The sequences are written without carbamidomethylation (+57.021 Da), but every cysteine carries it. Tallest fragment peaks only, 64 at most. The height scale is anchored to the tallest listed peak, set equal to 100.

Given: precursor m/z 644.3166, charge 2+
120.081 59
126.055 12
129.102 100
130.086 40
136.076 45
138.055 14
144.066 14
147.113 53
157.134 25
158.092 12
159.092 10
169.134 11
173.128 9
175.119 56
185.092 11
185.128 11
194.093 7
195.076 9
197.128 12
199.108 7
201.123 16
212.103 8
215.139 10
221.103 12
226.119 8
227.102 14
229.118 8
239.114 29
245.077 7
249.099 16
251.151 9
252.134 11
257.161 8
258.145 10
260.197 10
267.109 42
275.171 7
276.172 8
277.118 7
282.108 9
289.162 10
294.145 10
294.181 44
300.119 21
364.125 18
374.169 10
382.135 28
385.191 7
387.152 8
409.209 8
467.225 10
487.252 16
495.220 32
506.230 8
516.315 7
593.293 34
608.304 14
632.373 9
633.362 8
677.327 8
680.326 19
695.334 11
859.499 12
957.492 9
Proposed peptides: {"HEDLISPSDFK": "99%"}
Modifications: none
Molecular formula: C57H86N14O20
Share of listed intensity explained: 59%
Measured neutral mass: 1286.619 Da
Annotation:
120.081 59 imm. F
126.055 12 ?
129.102 100 y(1)-H2O
130.086 40 y(1)-NH3
136.076 45 ?
138.055 14 ?
144.066 14 ?
147.113 53 y(1)
157.134 25 ?
158.092 12 ?
159.092 10 ?
169.134 11 ?
173.128 9 internal IS-CO
175.119 56 ?
185.092 11 internal SP
185.128 11 ?
194.093 7 ?
195.076 9 ?
197.128 12 ?
199.108 7 ?
201.123 16 internal IS
212.103 8 ?
215.139 10 ?
221.103 12 ?
226.119 8 ?
227.102 14 ?
229.118 8 internal DL
239.114 29 a(2)
245.077 7 internal ED
249.099 16 b(2)-H2O
251.151 9 ?
252.134 11 ?
257.161 8 ?
258.145 10 ?
260.197 10 ?
267.109 42 b(2)
275.171 7 ?
276.172 8 y(2)-H2O
277.118 7 ?
282.108 9 internal PSD-H2O
289.162 10 ?
294.145 10 ?
294.181 44 y(2)
300.119 21 internal PSD
364.125 18 b(3)-H2O
374.169 10 ?
382.135 28 b(3)
385.191 7 ?
387.152 8 internal SPSD
409.209 8 y(3)
467.225 10 a(4)
487.252 16 ?
495.220 32 b(4)
506.230 8 ?
516.315 7 ?
593.293 34 y(5)
608.304 14 b(5)
632.373 9 ?
633.362 8 ?
677.327 8 b(6)-H2O
680.326 19 y(6)
695.334 11 b(6)
859.499 12 ?
957.492 9 ?

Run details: Cleavage enzyme: trypsin. Data acquired on Q Exactive.